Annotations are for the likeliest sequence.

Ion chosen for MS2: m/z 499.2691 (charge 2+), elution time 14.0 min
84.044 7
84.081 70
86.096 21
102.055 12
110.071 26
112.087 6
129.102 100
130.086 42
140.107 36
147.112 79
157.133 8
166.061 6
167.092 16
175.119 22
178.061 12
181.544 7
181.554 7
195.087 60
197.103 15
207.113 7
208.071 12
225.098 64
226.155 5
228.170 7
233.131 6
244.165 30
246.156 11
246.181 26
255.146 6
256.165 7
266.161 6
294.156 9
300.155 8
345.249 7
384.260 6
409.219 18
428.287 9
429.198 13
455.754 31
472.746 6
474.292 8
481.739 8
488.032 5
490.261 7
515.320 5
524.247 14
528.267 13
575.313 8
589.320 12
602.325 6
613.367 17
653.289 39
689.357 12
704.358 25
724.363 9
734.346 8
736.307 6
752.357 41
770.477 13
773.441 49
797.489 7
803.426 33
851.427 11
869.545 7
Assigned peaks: 147.112 y1, 246.181 y2, 345.249 y3, 474.292 y4, 589.320 y5, 773.441 y6, 455.754 y7 2+, 225.098 b2, 409.219 b3, 524.247 b4, 653.289 b5, 752.357 b6, 851.427 b7, 129.102 y1-H2O, 130.086 y1-NH3, 228.170 y2-H2O, 734.346 b6-H2O, 197.103 a2, 724.363 a6, 490.261 prec-H2O 2+, 300.155 internal-K(prop)D, 429.198 internal-K(prop)DE, 528.267 internal-K(prop)DEV, 84.044 imm(E-H2O), 84.081 imm(K-NH3), 102.055 imm(E), 110.071 imm(H)
Peptide: SHK(prop)DEVVK
Match probability: 90%
Molecular formula: C43H72N12O15 | Calculated mass: 996.5240 Da | Neutral mass: 996.524 Da

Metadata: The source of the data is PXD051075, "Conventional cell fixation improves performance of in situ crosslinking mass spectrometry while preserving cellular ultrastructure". The study covers Escherichia coli and Homo sapiens. Sample conditions: strain: A549; material: cells; treatment: 4% formaldehyde fixation; dose: 1 mM labeling reagent; time: 30 min labeling; medium: Ham's F-12K with 10% FBS. Proteins were cut into peptides with trypsin. Instrument: Orbitrap Eclipse (fragmentation by HCD).